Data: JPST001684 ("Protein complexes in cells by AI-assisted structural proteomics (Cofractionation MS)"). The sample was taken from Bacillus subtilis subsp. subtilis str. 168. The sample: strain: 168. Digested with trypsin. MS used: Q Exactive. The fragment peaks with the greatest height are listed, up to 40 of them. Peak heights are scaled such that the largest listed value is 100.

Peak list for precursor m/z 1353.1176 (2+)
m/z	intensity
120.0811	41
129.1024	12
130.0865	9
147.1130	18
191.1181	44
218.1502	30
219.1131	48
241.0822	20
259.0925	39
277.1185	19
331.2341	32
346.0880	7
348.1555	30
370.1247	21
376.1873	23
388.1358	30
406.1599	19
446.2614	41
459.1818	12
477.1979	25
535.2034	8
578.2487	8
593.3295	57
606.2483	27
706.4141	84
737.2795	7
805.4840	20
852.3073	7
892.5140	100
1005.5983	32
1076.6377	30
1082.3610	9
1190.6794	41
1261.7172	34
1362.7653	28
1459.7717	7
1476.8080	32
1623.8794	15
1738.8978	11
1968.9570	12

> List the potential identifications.
AFEEEMDDDFNTANAISVLFDLAK - very strong

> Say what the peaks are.
imm F 120.0811; y1-18 129.1024; y1-17 130.0865; y1 147.1130; a2 191.1181; y2 218.1502; b2 219.1131; internal EE-18 241.0822; internal EE 259.0925; internal FE 277.1185; y3 331.2341; internal DDD 346.0880; b3 348.1555; internal EEE-18 370.1247; internal LFD 376.1873; internal EEE 388.1358; internal FEE 406.1599; y4 446.2614; b4 477.1979; internal FEEE 535.2034; y5 593.3295; y6 706.4141; b6 737.2795; y7 805.4840; b7 852.3073; y8 892.5140; y9 1005.5983; y10 1076.6377; b9 1082.3610; y11 1190.6794; y12 1261.7172; y13 1362.7653; y14-17 1459.7717; y14 1476.8080; y15 1623.8794; y16 1738.8978; y18 1968.9570